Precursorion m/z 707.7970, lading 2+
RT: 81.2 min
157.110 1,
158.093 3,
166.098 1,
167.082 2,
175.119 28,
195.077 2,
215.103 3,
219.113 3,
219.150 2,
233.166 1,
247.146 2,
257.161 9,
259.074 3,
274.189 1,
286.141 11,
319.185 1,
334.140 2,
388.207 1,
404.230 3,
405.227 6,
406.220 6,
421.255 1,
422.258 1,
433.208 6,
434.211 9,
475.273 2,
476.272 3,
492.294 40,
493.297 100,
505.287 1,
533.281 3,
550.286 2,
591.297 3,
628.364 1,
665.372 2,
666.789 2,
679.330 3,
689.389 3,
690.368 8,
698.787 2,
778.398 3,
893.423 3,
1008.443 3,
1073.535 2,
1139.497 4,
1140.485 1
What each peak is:
y1 +R: 175.119
y4 +MMI: 550.286
y5 +E: 679.330
y6 +V: 778.398
y7 +D: 893.423
y8 +D: 1008.443
y9 +M: 1139.497
y1-H2O: 157.110
y1-NH3: 158.093
b2-NH3: 259.074
precursor-H2O++: 698.787
Shortlist:
* QM(ox)MDDVEMMIR, probability 0.95
Elemental formula: C55H95N15O20S4
Calculated mass: 1413.5761 Da
Neutral mass: 1413.579 Da

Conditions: Sample source (organism): Bombyx mori. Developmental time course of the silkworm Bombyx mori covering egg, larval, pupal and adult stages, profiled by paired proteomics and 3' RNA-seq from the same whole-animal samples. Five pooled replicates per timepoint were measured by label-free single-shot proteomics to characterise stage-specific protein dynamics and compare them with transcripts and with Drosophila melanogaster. Recorded for this sample: material: whole animal; time: pupa, day 3 post-pupation; stage: pupa. Digested with trypsin. Recorded with HCD fragmentation (instrument: Orbitrap Exploris 480).